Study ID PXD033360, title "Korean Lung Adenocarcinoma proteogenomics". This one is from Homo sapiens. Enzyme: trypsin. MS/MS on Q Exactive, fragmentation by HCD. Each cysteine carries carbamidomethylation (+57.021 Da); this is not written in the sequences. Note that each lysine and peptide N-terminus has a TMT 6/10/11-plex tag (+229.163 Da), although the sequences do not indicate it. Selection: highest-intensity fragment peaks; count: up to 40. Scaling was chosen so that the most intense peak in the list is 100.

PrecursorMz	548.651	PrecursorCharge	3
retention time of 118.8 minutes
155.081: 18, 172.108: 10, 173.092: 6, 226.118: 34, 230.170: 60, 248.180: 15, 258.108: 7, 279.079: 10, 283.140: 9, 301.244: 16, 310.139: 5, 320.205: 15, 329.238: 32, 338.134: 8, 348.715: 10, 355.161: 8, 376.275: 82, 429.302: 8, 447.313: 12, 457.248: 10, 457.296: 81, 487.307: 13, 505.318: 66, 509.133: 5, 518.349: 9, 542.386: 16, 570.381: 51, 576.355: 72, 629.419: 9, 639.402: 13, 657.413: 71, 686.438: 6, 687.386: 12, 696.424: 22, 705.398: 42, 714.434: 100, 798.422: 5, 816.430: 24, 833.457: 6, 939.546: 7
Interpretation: VQLSGPQEAEK (firm, 99%)
Modified residues: only the fixed ones
Chemical formula: C66[13C]8H124N16[15N]2O23
Calculated monoisotopic mass: 1642.9296 Da
Matched intensity: 89%
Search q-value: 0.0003
From protein: COP9 signalosome complex subunit 3 (COPS3, Q9UNS2)
Location: 326-336
Organism: Homo sapiens
Observed mass: 1642.931 Da
Ions assigned:
y(1) 376.275
y(2) 505.318
y(3) 576.355
y(4) 705.398
y(5) 833.457
b(1) 329.238
b(2) 457.296
b(3) 570.381
b(4) 657.413
b(5) 714.434
b(7) 939.546
y(2)-H2O 487.307
y(4)-H2O 687.386
y(5)-NH3 816.430
y(6)-NH3^2 457.248
b(4)-H2O 639.402
b(5)-H2O 696.424
a(1) 301.244
a(2) 429.302
a(3) 542.386
a(4) 629.419
a(5) 686.438
int GP 155.081
int PQ 226.118
int QE 258.108
int GPQ 283.140
int PQE 355.161
cleaved tag 230.170